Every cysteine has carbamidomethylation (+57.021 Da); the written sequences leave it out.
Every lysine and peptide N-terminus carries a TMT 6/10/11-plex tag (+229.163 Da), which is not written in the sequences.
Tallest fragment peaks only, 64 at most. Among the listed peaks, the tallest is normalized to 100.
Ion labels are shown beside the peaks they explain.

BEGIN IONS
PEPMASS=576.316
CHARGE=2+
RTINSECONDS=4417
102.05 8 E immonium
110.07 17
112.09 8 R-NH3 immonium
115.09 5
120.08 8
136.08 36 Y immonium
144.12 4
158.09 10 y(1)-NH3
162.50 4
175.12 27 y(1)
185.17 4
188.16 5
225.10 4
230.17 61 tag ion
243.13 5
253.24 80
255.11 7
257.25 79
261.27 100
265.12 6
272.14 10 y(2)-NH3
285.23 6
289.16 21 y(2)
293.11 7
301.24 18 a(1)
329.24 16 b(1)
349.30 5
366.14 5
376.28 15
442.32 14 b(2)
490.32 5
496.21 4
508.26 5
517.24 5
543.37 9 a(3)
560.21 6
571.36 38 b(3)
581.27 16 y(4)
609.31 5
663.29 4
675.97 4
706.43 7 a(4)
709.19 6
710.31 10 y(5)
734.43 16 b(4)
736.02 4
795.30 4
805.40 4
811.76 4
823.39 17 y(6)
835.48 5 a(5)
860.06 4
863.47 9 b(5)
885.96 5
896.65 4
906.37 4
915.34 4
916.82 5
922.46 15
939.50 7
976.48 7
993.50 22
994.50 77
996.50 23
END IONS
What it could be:
  VIEYENR (98%)
PTMs: only the fixed ones | Formula: C48[13C]4H83N12[15N]O16 | Monoisotopic mass: 1150.6185 Da | Intensity explained: 37% | Cleavages seen: 6 of 6 | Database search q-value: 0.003 | Organism: Mytilus galloprovincialis | Observed mass: 1150.617 Da | Stretches of unproven order: none

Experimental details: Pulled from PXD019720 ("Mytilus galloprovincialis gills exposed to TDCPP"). The sample derives from Mytilus galloprovincialis. Experimental condition: run type: fraction series; material: gills; mixed conditions: control, solvent control (acetone) and TDCPP 10 µg/L at 7 and 28 days; extract: high pH reversed-phase peptide fraction; fraction: fraction 2. The proteins had been digested by trypsin. Acquisition was done on LTQ Orbitrap Elite.